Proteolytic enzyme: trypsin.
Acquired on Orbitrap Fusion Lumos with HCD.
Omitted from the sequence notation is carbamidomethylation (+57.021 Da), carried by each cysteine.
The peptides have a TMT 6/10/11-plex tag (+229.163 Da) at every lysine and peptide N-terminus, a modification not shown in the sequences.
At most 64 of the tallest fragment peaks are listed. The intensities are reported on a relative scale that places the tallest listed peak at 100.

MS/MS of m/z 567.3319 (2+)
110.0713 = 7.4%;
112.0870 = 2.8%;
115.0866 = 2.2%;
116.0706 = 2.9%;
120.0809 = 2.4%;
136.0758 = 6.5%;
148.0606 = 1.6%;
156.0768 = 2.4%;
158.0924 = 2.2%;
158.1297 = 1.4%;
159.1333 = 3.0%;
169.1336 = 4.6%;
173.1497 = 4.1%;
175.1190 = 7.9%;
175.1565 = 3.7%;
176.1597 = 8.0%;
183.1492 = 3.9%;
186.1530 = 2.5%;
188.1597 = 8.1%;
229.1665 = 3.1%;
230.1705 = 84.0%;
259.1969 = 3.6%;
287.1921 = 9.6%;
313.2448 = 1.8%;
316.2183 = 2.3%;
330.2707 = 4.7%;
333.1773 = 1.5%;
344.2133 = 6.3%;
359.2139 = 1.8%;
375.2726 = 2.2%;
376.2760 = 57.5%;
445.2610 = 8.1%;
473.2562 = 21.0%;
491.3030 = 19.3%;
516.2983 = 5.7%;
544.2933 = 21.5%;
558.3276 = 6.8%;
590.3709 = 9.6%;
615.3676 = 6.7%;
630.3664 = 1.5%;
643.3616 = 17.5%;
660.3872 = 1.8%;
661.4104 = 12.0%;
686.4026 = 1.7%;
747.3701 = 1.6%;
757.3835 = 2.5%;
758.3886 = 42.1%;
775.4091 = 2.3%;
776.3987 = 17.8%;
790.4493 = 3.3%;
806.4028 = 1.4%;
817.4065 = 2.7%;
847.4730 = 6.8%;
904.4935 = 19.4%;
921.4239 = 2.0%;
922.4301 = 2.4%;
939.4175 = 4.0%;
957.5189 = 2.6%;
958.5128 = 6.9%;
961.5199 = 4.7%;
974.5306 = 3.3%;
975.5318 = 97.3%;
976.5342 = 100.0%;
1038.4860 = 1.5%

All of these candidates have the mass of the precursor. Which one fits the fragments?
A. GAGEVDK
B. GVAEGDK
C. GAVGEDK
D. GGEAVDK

(D)

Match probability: 0.99
Ion assignments: intact tag 230.1705, a1 259.1969, b1 287.1921, a2 316.2183, b2 344.2133, y1 376.2760, a3 445.2610, b3 473.2562, y2 491.3030, a4 516.2983, b4 544.2933, precursor-H2O 2+ 558.3276, y3 590.3709, a5 615.3676, b5 643.3616, y4 661.4104, b6 758.3886, y5 790.4493, y6 847.4730